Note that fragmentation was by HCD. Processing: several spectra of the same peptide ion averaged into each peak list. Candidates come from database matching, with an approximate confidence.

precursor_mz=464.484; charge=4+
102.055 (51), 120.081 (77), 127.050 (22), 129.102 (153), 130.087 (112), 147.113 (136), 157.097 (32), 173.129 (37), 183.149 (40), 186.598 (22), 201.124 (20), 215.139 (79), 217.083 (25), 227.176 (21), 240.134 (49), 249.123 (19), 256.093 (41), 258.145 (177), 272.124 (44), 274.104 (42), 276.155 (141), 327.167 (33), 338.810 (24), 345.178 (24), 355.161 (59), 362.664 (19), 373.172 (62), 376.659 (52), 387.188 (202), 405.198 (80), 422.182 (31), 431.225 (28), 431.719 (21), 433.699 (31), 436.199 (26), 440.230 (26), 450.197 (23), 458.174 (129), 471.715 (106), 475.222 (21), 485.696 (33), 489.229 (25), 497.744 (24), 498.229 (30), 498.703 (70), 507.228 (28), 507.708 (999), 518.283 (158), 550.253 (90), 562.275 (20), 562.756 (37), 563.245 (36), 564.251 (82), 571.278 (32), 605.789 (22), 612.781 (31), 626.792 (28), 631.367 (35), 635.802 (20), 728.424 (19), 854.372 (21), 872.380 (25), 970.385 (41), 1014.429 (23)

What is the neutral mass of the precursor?
M = (m/z − 1.00728) × 4 = 1853.907 Da.

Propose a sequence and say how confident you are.
VGDTVIEFDLPLLEEK and a potassium ion in place of a proton (+37.956 Da), position not fixed by the fragments (0.99)

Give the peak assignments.
* 102.055 = imm. E
* 120.081 = imm. F
* 129.102 = a2
* 130.087 = y1-NH3
* 147.113 = y1
* 157.097 = b2
* 256.093 = GDT-H2O internal
* 258.145 = y2-H2O
* 272.124 = b3
* 274.104 = GDT internal
* 276.155 = y2
* 345.178 = a4
* 355.161 = b4-H2O
* 373.172 = b4
* 387.188 = y3-H2O
* 405.198 = y3
* 489.229 = y8-NH3++
* 497.744 = y8++
* 518.283 = y4
* 562.275 = y9-H2O++
* 571.278 = y9++
* 626.792 = y10-H2O++
* 631.367 = y5
* 635.802 = y10++
* 728.424 = y6